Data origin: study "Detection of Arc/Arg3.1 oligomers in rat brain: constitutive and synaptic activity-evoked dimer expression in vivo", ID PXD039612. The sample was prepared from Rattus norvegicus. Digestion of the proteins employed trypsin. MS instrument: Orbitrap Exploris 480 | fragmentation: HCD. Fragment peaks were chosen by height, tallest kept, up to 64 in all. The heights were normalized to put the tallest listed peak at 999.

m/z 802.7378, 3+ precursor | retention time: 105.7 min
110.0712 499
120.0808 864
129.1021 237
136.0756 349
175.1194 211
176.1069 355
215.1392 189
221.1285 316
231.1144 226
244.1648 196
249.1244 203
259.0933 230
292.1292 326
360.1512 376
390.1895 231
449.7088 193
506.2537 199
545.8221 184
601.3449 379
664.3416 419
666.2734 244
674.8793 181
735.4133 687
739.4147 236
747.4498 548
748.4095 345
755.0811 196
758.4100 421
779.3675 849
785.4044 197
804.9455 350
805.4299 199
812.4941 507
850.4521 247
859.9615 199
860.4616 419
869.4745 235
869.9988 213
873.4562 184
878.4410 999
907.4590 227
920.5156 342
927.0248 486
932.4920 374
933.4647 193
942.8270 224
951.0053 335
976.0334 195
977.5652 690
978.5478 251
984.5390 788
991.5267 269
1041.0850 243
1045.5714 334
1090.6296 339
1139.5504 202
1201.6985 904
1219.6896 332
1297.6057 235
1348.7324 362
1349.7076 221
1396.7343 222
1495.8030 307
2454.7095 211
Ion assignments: 175.1194 -> y1 +R, 735.4133 -> y7, 920.5156 -> y8 +K[Carbamidomethyl], 977.5652 -> y9 +G, 1090.6296 -> y10 +L, 545.8221 -> y10 2+, 1219.6896 -> y11 +E, 1348.7324 -> y12 +E, 1495.8030 -> y13 +F, 748.4095 -> y13 2+, 804.9455 -> y14 2+ +L, 249.1244 -> b2 +FT, 601.3449 -> y11-H2O 2+, 859.9615 -> y15-H2O 2+, 860.4616 -> y15-NH3 2+, 231.1144 -> b2-H2O, 360.1512 -> b3-H2O, 221.1285 -> a2, 120.0808 -> Imm-F, 136.0756 -> Imm-Y
Best hit: FTEEYQLFEELGK[Carbamidomethyl]GAFSVVR
Chance of being right: 70%
Competing matches: something else 30%